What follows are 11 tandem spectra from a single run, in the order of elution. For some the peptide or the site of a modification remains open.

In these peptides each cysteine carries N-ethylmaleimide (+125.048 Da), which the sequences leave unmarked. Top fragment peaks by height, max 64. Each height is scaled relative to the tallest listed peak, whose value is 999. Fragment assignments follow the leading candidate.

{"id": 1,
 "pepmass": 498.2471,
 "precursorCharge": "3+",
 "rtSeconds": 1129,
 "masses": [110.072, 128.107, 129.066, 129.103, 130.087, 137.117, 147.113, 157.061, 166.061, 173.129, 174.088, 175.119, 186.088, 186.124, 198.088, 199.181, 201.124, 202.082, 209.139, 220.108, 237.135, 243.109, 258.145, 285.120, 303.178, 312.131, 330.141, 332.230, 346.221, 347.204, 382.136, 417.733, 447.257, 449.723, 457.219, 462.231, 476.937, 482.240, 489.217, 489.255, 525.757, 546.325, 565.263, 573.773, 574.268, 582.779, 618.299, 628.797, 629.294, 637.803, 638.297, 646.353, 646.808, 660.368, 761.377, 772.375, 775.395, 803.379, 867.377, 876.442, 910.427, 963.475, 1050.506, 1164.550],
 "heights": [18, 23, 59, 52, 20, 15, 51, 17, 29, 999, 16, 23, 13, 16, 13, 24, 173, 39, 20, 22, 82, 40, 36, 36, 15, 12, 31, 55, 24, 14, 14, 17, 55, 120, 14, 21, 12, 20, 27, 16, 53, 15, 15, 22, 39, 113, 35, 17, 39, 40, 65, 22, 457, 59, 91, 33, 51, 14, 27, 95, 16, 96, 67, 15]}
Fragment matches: int GA 129.066, y1-18 129.103, y1-17 130.087, y1 147.113, a2 173.129, int NS-28 174.088, int AN 186.088, int GK 186.124, b2 201.124, int NS 202.082, int GAN 243.109, b3 258.145, int GANS 330.141, y3 332.230, y4 447.257, y9(2+) 482.240, y10(2+) 525.757, y5 546.325, y11-18(2+) 573.773, y11-17(2+) 574.268, y11(2+) 582.779, y12(2+) 618.299, y13-18(2+) 637.803, y13-17(2+) 638.297, y13(2+) 646.808, y6 660.368, y7 775.395, y8 876.442, y9 963.475, y10 1050.506, y11 1164.550
Call: SLGANSSTDNVDGKK 0.99
Intensity explained: 76%
Order not shown by the fragments: S1-L2, G13-K14

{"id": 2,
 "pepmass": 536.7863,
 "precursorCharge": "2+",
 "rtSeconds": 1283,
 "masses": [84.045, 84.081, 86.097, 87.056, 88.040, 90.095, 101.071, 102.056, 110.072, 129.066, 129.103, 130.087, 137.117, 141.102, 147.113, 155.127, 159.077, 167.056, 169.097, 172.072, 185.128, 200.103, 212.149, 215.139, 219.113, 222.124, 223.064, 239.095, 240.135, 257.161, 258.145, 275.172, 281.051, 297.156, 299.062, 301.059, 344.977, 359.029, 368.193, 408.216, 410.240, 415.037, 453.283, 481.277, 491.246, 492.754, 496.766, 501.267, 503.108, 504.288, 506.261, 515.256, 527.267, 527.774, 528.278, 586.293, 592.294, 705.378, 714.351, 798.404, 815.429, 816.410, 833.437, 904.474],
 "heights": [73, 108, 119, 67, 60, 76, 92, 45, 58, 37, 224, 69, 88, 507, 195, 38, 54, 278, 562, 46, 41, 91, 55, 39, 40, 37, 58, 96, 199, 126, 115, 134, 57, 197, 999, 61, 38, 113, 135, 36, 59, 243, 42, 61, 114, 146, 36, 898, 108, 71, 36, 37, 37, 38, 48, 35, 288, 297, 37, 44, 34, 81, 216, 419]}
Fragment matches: immonium E-18 84.045, immonium K-17 84.081, immonium L/I 86.097, immonium Q 101.071, immonium E 102.056, y1-18 129.103, y1-17 130.087, a2 141.102, y1 147.113, b2 169.097, int AQ 200.103, int LT 215.139, b3-18 222.124, b3 240.135, y2-18 257.161, y2-17 258.145, y2 275.172, int PAQ 297.156, b4 368.193, y7-18(2+) 408.216, int PAQL 410.240, a5 453.283, b5 481.277, y4 491.246, y9-17(2+) 492.754, y9(2+) 501.267, precursor-17(2+) 528.278, y5 592.294, y6 705.378, b8 798.404, y7-18 815.429, y7-17 816.410, y7 833.437, y8 904.474
Call: APAQLTSEQK 0.99
Intensity explained: 66%
Order not shown by the fragments: S7-E8

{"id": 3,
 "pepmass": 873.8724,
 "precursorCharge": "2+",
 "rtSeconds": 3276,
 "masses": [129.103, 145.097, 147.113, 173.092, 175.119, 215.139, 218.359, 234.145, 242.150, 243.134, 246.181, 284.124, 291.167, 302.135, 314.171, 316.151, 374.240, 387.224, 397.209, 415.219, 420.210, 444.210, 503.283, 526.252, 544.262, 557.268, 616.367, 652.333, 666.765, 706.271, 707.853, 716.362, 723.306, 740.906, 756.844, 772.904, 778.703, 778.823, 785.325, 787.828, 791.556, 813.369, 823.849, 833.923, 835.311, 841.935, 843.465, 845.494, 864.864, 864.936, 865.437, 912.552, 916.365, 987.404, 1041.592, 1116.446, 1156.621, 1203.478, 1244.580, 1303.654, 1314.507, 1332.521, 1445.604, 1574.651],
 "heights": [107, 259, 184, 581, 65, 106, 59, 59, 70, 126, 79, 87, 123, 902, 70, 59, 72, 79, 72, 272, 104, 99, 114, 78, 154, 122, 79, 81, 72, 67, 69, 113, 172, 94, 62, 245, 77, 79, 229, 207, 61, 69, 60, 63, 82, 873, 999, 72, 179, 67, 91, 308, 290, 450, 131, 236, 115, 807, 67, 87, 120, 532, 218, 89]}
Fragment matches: y1-18 129.103, a2 145.097, y1 147.113, b2 173.092, int EL-28 215.139, y2 234.145, int EL 243.134, b3-18 284.124, y3 291.167, b3 302.135, int AEL 314.171, a4 387.224, b4-18 397.209, b4 415.219, y4 420.210, b5-18 526.252, b5 544.262, y5 557.268, y11(2+) 666.765, y12(2+) 723.306, y13-18(2+) 778.823, y6 785.325, y13(2+) 787.828, b8-18 813.369, precursor-18(2+) 864.864, y7 916.365, y8 987.404, y9 1116.446, y10 1203.478, y11-18 1314.507, y11 1332.521, y12 1445.604, y13 1574.651
Call: TAELESEAMCHEGSK 0.99
Intensity explained: 61%
Order not shown by the fragments: T1-A2

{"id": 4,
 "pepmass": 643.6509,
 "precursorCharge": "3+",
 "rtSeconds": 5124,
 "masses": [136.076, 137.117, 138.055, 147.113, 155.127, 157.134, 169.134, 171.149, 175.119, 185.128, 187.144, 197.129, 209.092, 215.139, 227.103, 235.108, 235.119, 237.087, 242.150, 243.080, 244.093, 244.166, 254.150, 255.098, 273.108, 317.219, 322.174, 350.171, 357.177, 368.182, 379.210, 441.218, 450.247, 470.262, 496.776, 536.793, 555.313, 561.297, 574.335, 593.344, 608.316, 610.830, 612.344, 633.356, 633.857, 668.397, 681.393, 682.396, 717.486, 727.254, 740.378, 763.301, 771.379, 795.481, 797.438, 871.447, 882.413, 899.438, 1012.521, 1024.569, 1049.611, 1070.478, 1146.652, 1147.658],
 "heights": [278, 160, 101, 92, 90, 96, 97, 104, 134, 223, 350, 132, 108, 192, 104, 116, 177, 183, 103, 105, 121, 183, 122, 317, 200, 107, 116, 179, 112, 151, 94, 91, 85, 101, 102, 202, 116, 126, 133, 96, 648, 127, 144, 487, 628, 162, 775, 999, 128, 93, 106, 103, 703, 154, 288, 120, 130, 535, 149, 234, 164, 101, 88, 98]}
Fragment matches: y1 147.113, y3 317.219, y10(2+) 496.776, y12-17(2+) 593.344, b6 727.254
Call: DEDTHEPLPGVHIGDIGK 0.60

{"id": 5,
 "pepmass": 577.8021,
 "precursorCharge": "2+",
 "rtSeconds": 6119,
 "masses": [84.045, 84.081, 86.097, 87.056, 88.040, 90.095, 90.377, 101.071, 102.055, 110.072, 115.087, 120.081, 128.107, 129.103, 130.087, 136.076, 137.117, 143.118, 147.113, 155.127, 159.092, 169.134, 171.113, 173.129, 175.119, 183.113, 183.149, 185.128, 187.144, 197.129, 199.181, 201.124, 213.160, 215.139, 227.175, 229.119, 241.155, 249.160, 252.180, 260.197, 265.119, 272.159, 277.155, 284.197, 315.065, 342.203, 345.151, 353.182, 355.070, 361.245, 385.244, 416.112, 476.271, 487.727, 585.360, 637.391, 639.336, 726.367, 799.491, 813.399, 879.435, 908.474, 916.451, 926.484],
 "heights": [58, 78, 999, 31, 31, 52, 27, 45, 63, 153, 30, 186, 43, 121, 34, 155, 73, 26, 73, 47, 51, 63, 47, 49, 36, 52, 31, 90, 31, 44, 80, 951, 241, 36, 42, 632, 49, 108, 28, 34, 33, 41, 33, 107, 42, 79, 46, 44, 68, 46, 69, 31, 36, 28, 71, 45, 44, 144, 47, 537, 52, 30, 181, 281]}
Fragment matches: immonium K-17 84.081, immonium L/I 86.097, a1 88.040, y1-18 129.103, y1-17 130.087, immonium Y 136.076, y1 147.113, int TL-28 187.144, int TL-18 197.129, int LL-28 199.181, a2 201.124, int TL 215.139, int LL 227.175, b2 229.119, y2 260.197, b3 342.203, y3 361.245, y4 476.271, y5 639.336, y6 726.367, y7 813.399, y8-18 908.474, y8 926.484
Call: DLLSSYDTLK 0.99
Intensity explained: 63%
Order not shown by the fragments: D1-L2

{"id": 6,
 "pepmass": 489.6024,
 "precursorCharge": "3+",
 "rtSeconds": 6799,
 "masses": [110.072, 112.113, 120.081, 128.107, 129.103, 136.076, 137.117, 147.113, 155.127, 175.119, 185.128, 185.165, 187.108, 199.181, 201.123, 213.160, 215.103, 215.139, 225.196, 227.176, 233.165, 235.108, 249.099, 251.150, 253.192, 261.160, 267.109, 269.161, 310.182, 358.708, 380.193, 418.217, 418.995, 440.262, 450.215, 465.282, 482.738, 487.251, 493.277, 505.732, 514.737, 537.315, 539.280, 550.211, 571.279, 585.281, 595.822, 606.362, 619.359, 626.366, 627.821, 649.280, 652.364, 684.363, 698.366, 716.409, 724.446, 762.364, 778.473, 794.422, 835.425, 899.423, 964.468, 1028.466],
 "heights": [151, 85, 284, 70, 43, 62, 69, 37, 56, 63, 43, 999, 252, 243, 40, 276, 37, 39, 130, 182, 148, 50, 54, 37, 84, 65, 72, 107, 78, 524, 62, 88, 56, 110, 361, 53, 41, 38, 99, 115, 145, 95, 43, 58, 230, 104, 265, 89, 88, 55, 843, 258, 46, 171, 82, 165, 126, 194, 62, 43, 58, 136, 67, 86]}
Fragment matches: immonium H 110.072, y1 175.119, a2 185.165, int IL-28 199.181, b2 213.160, int IL 227.176, int EH-18 249.099, int HI 251.150, int EH 267.109, int LEH 380.193, y6-64(2+) 418.217, y6(2+) 450.215, y7-64(2+) 482.738, int LLEH 493.277, y7-18(2+) 505.732, y7(2+) 514.737, y8-64(2+) 539.280, y3 550.211, y8(2+) 571.279, y4-64 585.281, y9-64(2+) 595.822, y9(2+) 627.821, y4 649.280, y10-64(2+) 652.364, y10(2+) 684.363, y5-64 698.366, y5 762.364, y6-64 835.425, y6 899.423, y7-64 964.468, y7 1028.466
Call: VILLEHIVM[Oxidation]CR 0.99
Intensity explained: 63%
Order not shown by the fragments: M9-C10

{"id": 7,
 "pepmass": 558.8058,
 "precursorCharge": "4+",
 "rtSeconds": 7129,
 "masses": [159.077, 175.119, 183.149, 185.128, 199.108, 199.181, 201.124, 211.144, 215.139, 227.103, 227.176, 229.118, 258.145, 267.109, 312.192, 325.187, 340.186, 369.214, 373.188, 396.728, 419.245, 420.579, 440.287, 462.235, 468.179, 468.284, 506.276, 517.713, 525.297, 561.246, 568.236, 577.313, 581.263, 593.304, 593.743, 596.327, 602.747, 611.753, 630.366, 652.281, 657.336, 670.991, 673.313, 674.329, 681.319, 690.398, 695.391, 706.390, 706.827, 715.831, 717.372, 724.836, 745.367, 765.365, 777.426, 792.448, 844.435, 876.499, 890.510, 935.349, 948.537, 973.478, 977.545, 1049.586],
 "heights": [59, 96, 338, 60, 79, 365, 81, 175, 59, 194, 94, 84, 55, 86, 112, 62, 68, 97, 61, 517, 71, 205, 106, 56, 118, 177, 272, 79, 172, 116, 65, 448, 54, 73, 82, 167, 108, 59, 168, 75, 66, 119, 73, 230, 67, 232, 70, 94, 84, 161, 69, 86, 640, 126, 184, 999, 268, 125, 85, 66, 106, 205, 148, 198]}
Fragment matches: int TG 159.077, y1 175.119, int PI-28 183.149, int LA 185.128, int EP-28 199.108, int VE-28 201.124, int PI 211.144, int IT 215.139, int EP 227.103, int VE 229.118, int TGV 258.145, b2 267.109, int PIT 312.192, int PVQ 325.187, int EPI 340.186, int PITG 369.214, b6(2+) 373.188, y7(2+) 396.728, y12(3+) 420.579, int PITGV 468.284, y10(2+) 525.297, b4 561.246, y5 596.327, y12(2+) 630.366, b5 674.329, y6 695.391, a6 717.372, b6 745.367, y7 792.448, b7 844.435, y9 948.537, b8 973.478, y10 1049.586
Call: HEFFLAVEPITGVPVQVHGR 0.99
Intensity explained: 61%
Order not shown by the fragments: H1-E2, P9-I10, G12-V13, Q16-G19

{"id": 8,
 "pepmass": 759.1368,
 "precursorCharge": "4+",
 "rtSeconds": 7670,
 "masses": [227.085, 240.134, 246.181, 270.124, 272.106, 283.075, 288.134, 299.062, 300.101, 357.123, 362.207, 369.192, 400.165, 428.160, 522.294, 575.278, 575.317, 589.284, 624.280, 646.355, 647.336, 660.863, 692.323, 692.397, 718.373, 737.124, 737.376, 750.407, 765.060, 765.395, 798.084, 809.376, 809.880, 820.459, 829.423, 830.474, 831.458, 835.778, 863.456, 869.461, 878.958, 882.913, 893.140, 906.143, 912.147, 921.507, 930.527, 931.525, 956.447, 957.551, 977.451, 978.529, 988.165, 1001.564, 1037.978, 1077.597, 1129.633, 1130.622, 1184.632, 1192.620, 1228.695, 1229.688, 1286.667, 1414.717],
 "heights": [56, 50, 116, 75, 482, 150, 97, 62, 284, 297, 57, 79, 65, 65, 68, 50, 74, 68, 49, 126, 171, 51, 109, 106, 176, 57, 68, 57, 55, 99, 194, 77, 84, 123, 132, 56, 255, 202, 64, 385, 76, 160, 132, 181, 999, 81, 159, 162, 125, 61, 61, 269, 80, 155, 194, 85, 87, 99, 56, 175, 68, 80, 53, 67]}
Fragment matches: y2 246.181, a2 272.106, b2 300.101, b3 357.123, a4 400.165, b4 428.160, y4 522.294, b6-18 624.280, y13(2+) 660.863, y6 692.397, y21(3+) 765.060, y21(3+) isotope 765.395, y22(3+) 798.084, y8 820.459, y23(3+) 835.778, y24(3+) 869.461, y25(3+) 893.140, y26(3+) 912.147, y9 921.507, y10 978.529, y27(3+) 988.165, y11 1077.597, y12 1192.620
Call: ACGATIVNRTEELTEKDVGTGAGLFEVK 0.99
Intensity explained: 52%
Order not shown by the fragments: N8-E15, G21-A22, G23-L24, F25-E26, V27-K28
Looks chimeric with: WTVQAVLAGSDQLK [z=2] - b2 288.134, y6 647.336, y7 718.373, y8 831.458, y9 930.527, y10 1001.564, y12 1228.695

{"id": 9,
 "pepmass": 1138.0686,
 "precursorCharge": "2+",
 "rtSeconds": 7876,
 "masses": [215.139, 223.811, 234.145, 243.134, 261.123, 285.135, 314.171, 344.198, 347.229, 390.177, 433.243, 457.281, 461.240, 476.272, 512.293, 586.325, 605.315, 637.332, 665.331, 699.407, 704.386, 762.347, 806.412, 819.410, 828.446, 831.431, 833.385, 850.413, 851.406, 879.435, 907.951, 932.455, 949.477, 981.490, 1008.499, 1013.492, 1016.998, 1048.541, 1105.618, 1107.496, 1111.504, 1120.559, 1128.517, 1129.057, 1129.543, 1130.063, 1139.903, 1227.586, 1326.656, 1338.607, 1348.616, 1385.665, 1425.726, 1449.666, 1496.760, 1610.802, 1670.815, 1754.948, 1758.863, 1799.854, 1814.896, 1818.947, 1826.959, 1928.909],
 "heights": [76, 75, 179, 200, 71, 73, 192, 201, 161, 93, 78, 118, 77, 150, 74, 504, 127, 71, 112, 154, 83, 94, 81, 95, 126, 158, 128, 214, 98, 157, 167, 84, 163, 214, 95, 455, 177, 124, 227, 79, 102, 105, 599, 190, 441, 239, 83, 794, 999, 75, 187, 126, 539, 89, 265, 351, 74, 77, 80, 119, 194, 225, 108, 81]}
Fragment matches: a2 215.139, y2 234.145, b2 243.134, b3 314.171, y3 347.229, int GFNA 390.177, a4 433.243, b4 461.240, y4 476.272, y5 605.315, a6 637.332, b6 665.331, y6 704.386, b7-17 762.347, y7 819.410, b8-17 833.385, b8 850.413, y16(2+) 879.435, y17(2+) 907.951, b9-17 932.455, b9 949.477, y18(2+) 981.490, y19-17(2+) 1008.499, y9 1013.492, y19(2+) 1016.998, b10 1048.541, y10 1128.517, precursor-18(2+) 1129.057, precursor-17(2+) 1129.543, y11 1227.586, y12 1326.656, y13 1425.726, y14 1496.760, y15 1610.802, b16 1670.815, b17 1799.854, y17 1814.896, b18 1928.909
Call: LEAFGFNAVVVDGHDVEELSK 0.99
Intensity explained: 70%
Order not shown by the fragments: L1-E2, G13-H14, S20-K21

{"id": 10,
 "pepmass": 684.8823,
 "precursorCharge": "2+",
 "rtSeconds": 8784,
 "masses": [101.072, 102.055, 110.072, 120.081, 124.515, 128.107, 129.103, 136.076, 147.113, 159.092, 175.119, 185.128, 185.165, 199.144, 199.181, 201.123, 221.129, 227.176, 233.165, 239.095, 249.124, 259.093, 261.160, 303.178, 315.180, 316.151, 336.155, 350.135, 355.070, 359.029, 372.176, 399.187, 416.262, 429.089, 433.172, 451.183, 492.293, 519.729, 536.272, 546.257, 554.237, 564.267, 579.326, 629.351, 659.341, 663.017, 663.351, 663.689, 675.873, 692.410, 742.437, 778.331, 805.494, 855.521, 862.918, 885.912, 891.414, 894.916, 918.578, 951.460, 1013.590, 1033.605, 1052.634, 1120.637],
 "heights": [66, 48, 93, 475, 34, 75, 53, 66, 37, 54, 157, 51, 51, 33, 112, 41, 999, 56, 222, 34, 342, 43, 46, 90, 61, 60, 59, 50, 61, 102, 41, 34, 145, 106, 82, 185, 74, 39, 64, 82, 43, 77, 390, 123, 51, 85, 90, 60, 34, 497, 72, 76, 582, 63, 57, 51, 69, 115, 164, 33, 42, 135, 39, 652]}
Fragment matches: immonium Q 101.072, immonium F 120.081, immonium Y 136.076, y1 175.119, int IL-28 199.181, a2 221.129, int IL 227.176, b2 249.124, y2 303.178, int SDI 316.151, b3 336.155, int FSD 350.135, y3 416.262, b4-18 433.172, b4 451.183, a5 536.272, b5-18 546.257, b5 564.267, y4 579.326, b6-18 659.341, precursor-18(2+) 675.873, y5 692.410, y6 805.494, y7 918.578, y8 1033.605, y9 1120.637
Call: TFSDILLYIQR 0.99
Intensity explained: 70%
Order not shown by the fragments: T1-F2

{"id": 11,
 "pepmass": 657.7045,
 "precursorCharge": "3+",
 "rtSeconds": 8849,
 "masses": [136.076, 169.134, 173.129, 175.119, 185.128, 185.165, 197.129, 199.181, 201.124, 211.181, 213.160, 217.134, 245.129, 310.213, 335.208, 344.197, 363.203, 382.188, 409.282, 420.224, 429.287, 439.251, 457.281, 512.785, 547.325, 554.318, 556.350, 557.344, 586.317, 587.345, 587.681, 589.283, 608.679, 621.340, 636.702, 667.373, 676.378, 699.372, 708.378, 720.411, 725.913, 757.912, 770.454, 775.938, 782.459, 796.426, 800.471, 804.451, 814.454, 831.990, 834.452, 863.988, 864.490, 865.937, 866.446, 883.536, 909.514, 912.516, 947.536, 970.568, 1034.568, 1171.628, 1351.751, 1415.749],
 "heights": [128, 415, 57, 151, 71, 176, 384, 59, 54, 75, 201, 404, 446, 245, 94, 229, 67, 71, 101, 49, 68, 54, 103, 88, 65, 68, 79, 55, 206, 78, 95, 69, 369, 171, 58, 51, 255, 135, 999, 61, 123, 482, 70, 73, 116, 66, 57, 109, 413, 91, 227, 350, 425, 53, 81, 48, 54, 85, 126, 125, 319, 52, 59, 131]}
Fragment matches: int PV-28 169.134, int SL-28 173.129, y1 175.119, int VI-28 185.165, int PV 197.129, int SL 201.124, int VI 213.160, a2 217.134, b2 245.129, int PVI 310.213, b3 344.197, int PFH 382.188, int PVIV 409.282, a4 429.287, b4 457.281, b9(2+) 512.785, y10-64(2+) 554.318, b5 556.350, y5-64 557.344, y10(2+) 586.317, y16(3+) 608.679, y5 621.340, b12-17(2+) 667.373, y12-64(2+) 676.378, y12-18(2+) 699.372, y12(2+) 708.378, y6 720.411, y13-64(2+) 725.913, y13(2+) 757.912, y7-64 770.454, b7-18 782.459, b7 800.471, y14(2+) 814.454, y15-64(2+) 831.990, y7 834.452, y15(2+) 863.988, y15(2+) isotope 864.490, y8-64 883.536, y16(2+) 912.516, y8 947.536, y9-64 970.568, y9 1034.568, y10 1171.628, y12-64 1351.751, y12 1415.749
Call: FPVIVPFHSLNVSM[Oxidation]LVR 0.99
Intensity explained: 86%
Order not shown by the fragments: P6-F7, S13-V16

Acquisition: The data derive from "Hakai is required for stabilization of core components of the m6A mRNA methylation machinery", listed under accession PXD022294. Origin (species): Drosophila melanogaster. Recorded for this sample: strain: S2R+; material: cells; silac mix: Hakai knockdown (heavy) vs lacZ control knockdown (light), forward. enzyme=trypsin. The peptide ions were fragmented by HCD; the mass spectrometer was Q Exactive Plus.